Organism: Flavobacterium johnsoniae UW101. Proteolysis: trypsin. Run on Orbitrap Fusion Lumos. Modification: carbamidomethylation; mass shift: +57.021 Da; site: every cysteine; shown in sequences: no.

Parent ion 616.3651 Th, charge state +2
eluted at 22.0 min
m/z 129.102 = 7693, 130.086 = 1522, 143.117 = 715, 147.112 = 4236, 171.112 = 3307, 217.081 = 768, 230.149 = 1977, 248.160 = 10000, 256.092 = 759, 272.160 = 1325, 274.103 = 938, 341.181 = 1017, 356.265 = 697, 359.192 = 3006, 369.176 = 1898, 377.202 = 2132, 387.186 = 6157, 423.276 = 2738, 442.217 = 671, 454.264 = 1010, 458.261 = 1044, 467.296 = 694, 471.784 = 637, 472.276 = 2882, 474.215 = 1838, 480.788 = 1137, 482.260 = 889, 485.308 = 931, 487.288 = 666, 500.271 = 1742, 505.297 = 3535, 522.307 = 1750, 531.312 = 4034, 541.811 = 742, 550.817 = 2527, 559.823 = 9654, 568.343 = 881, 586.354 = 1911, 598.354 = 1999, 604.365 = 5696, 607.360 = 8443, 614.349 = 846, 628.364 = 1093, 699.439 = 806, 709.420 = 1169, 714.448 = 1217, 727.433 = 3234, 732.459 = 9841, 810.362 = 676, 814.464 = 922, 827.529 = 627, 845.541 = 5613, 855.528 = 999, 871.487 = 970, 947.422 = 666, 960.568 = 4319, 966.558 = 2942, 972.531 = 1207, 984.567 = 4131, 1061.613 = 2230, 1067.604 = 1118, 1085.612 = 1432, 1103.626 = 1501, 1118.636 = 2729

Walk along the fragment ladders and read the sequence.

The 2+ precursor at m/z 616.3651 corresponds to a neutral mass of 1230.716 Da.

With water plus a proton (19.018) as the starting point, the y ladder from the C-terminus reads:
y1 147.112: +128.094 = K
y2 248.160: +101.048 = T
y3 377.202: +129.042 = E
y4 505.297: +128.095 = K
y5 604.365: +99.068 = V
y6 732.459: +128.094 = K
y7 845.541: +113.082 = L/I
y8 960.568: +115.027 = D
y9 1061.613: +101.045 = T
y10 1118.636: +57.023 = G
Interval from the last y ion to the full peptide (MH+): 113.09 = L/I

With a proton (1.007) as the starting point, the b ladder from the N-terminus reads:
b2 171.112: +170.105 = possibly A + V, or G + L/I
b3 272.160: +101.048 = T
b4 387.186: +115.026 = D
b5 500.271: +113.085 = L/I
b6 628.364: +128.093 = K
b7 727.433: +99.069 = V
b8 855.528: +128.095 = K
b9 984.567: +129.039 = E
b10 1085.612: +101.045 = T
From the final b ion to the whole peptide (MH+ minus water): 128.10 = K

Assigned peptide LGTDIKVKETK, theoretical mass 1230.718 Da. The steps do not tell L from I, so the letters chosen there are not shown by the ladders.

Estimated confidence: 99%
Fragment annotation: 129.102 is y1-H2O, 130.086 is y1-NH3, 143.117 is a2, 147.112 is y1, 171.112 is b2, 217.081 is internal TD, 230.149 is y2-H2O, 248.160 is y2, 256.092 is internal GTD-H2O, 272.160 is b3, 274.103 is internal GTD, 356.265 is internal KVK, 359.192 is y3-H2O, 369.176 is b4-H2O, 377.202 is y3, 387.186 is b4, 423.276 is y7++, 458.261 is internal TDIK, 471.784 is y8-H2O++, 472.276 is y8-NH3++, 480.788 is y8++, 482.260 is b5-H2O, 485.308 is internal KVKE, 487.288 is y4-H2O, 500.271 is b5, 505.297 is y4, 522.307 is y9-H2O++, 531.312 is y9++, 550.817 is y10-H2O++, 559.823 is y10++, 586.354 is y5-H2O, 604.365 is y5, 607.360 is precursor-H2O++, 628.364 is b6, 699.439 is a7, 709.420 is b7-H2O, 714.448 is y6-H2O, 727.433 is b7, 732.459 is y6, 827.529 is y7-H2O, 845.541 is y7, 855.528 is b8, 960.568 is y8, 966.558 is b9-H2O, 984.567 is b9, 1061.613 is y9, 1067.604 is b10-H2O, 1085.612 is b10, 1118.636 is y10